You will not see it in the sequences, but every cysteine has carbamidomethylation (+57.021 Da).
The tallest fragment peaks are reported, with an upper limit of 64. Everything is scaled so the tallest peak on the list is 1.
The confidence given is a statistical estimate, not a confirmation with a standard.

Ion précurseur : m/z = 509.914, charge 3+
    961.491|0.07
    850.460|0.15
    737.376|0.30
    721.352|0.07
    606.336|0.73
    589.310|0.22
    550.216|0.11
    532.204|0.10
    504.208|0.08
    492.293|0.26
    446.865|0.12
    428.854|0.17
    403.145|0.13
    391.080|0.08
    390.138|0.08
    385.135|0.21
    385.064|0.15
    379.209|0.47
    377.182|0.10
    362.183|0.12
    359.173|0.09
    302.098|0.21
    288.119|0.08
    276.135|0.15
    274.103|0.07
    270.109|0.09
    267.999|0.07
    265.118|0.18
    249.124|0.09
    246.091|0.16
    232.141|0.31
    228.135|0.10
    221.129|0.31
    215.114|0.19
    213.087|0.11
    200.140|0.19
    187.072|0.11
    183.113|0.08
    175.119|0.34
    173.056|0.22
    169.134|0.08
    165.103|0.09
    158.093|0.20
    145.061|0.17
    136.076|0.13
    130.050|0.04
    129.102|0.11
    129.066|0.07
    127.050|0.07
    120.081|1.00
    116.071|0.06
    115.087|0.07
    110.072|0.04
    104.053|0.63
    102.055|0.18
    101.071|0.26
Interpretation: DGETFQLMNLFGR (0.99)
Modifications: none | Chemical formula: C67H102N18O21S | Calculated mass: 1526.7188 Da | Intensity explained: 81% | Bonds covered: 11 of 12 | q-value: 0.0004 | Protein match: Alpha-2u globulin (Mup5, Q9JJI2) | Protein positions: 129-141 | Protein's organism: Rattus norvegicus
Matched peaks:
    961.491|0.07 [y_8-NH3]
    850.460|0.15 [y_7]
    737.376|0.30 [y_6]
    721.352|0.07 [?]
    606.336|0.73 [y_5]
    589.310|0.22 [y_5-NH3]
    550.216|0.11 [b_5]
    532.204|0.10 [b_5-H2O]
    504.208|0.08 [?]
    492.293|0.26 [y_4]
    446.865|0.12 [?]
    428.854|0.17 [?]
    403.145|0.13 [b_4]
    391.080|0.08 [?]
    390.138|0.08 [?]
    385.135|0.21 [b_4-H2O]
    385.064|0.15 [?]
    379.209|0.47 [y_3]
    377.182|0.10 [internal TFQ]
    362.183|0.12 [y_3-NH3]
    359.173|0.09 [internal LMN]
    302.098|0.21 [b_3]
    288.119|0.08 [internal GET]
    276.135|0.15 [internal FQ]
    274.103|0.07 [a_3]
    270.109|0.09 [internal GET-H2O]
    267.999|0.07 [?]
    265.118|0.18 [?]
    249.124|0.09 [internal TF]
    246.091|0.16 [internal MN]
    232.141|0.31 [y_2]
    228.135|0.10 [internal NL]
    221.129|0.31 [internal TF-CO]
    215.114|0.19 [y_2-NH3]
    213.087|0.11 [?]
    200.140|0.19 [internal NL-CO]
    187.072|0.11 [internal GE]
    183.113|0.08 [?]
    175.119|0.34 [y_1]
    173.056|0.22 [b_2]
    169.134|0.08 [?]
    165.103|0.09 [?]
    158.093|0.20 [y_1-NH3]
    145.061|0.17 [a_2]
    136.076|0.13 [?]
    130.050|0.04 [?]
    129.102|0.11 [?]
    129.066|0.07 [?]
    127.050|0.07 [?]
    120.081|1.00 [imm. F]
    116.071|0.06 [?]
    115.087|0.07 [?]
    110.072|0.04 [?]
    104.053|0.63 [imm. M]
    102.055|0.18 [imm. E]
    101.071|0.26 [imm. Q]

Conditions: The sample was obtained from Rattus norvegicus. The sample: method: nanoLC-MS/MS, data-dependent acquisition, label-free. Digestion of the proteins employed trypsin.